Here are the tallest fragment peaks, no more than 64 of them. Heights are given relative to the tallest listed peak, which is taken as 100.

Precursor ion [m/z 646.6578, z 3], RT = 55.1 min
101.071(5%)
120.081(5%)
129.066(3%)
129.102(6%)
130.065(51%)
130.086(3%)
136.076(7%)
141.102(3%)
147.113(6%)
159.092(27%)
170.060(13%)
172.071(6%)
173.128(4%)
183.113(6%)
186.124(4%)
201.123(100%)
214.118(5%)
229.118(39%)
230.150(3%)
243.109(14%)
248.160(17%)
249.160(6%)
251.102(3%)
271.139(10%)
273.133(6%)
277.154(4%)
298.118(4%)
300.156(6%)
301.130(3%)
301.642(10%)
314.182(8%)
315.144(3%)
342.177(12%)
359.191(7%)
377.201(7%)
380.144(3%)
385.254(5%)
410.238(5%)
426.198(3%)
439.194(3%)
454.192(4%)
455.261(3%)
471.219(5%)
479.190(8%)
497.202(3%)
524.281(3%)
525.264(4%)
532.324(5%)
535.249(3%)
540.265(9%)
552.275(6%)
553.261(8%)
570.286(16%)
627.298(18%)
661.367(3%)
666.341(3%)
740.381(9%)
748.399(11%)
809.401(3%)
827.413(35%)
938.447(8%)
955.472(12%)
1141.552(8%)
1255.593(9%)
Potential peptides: {"DLAGNVINWQSLSYETK": "very high"}
Calculated mass: 1936.9531 Da; Mass error: -0.8 ppm; Bonds covered: 14 of 16; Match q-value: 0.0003; Protein: Pentraxin family member (LOC108699321, A0A1L8FBB8); Location: 196-212; Precursor neutral mass: 1936.952 Da; Stretches of unproven order: D1-L2, G4-N5
Assignments: imm(Q) (101.07), internal AG (129.07), y1-H2O (129.10), y1-NH3 (130.09), imm(Y) (136.08), y1 (147.11), imm(W) (159.09), internal GN (172.07), internal NV-CO (186.12), a2 (201.12), internal NV (214.12), b2 (229.12), y2-H2O (230.15), internal AGN (243.11), y2 (248.16), internal SY (251.10), internal GNV (271.14), internal NW-CO (273.13), b3 (300.16), internal NW (301.13), internal WQ (315.14), internal AGNV (342.18), y3-H2O (359.19), y3 (377.20), internal SYE (380.14), b5-NH3 (454.19), b5 (471.22), y4 (540.27), b6-H2O (552.28), b6-NH3 (553.26), b6 (570.29), y5 (627.30), b7-NH3 (666.34), y6 (740.38), y7-H2O (809.40), y7 (827.41), y8-NH3 (938.45), y8 (955.47), y9 (1141.55), y10 (1255.59)

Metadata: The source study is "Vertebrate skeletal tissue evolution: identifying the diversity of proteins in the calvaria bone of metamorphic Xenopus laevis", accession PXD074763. The sample was taken from Xenopus laevis. Sample details: material: calvaria bone (frontoparietal); time: stage NF60 (metamorphic tadpole). Digestion protease: trypsin. The instrument was Q Exactive HF-X, and the fragmentation method was HCD.